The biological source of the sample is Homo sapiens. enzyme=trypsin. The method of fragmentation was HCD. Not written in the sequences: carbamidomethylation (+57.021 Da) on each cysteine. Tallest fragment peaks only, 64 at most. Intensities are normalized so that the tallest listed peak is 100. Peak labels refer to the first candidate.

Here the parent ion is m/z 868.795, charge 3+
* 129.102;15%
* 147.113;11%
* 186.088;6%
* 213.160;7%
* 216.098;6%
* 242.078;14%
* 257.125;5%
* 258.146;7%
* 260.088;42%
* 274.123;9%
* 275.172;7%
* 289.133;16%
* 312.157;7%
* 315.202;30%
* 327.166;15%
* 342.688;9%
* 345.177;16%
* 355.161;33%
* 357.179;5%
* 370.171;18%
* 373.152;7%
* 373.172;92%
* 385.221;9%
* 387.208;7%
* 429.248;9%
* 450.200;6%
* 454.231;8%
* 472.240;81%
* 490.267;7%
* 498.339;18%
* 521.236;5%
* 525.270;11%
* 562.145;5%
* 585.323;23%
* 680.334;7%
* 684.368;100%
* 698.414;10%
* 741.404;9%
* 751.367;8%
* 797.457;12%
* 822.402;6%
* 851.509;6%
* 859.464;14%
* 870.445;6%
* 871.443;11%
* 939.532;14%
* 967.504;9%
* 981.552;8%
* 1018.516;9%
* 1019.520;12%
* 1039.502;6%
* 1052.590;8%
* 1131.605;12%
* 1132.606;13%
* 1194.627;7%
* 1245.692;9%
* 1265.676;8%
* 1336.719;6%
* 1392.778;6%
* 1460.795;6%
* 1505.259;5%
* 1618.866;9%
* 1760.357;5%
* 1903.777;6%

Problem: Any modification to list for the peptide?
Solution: Yes, list carbamylation on the N-terminus.

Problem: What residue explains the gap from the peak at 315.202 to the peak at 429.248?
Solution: The distance between the peaks is 114.046, which fits the residue mass of asparagine (N), 114.043.

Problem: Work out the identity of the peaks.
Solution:
| m/z | ion |
|---|---|
| 129.102 | y1-H2O |
| 147.113 | y1 |
| 186.088 | int. NA |
| 213.160 | int. IV |
| 242.078 | b2-H2O |
| 257.125 | int. NAA |
| 260.088 | b2 |
| 274.123 | int. LC |
| 289.133 | int. CK |
| 315.202 | y3 |
| 342.688 | y7^2+ |
| 345.177 | a3 |
| 355.161 | b3-H2O |
| 357.179 | int. ELN |
| 370.171 | int. PSAN |
| 373.172 | b3 |
| 387.208 | int. LLC |
| 429.248 | y4 |
| 454.231 | b4-H2O |
| 472.240 | b4 |
| 525.270 | int. PELNA |
| 585.323 | b5 |
| 684.368 | y7 |
| 698.414 | b6 |
| 797.457 | y8 |
| 939.532 | y10 |
| 1194.627 | b10-H2O |

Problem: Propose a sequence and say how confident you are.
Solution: [Carbamyl]-DTIVLLCKPEPELNAAIPSANPAK, very strong, 99%

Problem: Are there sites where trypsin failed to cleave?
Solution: No missed sites.

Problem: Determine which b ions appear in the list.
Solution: b2, b3, b4, b5 and b6.

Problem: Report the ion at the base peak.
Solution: Peak at m/z 684.368, assigned y7: the last 7 residues (PSANPAK), charge 1+.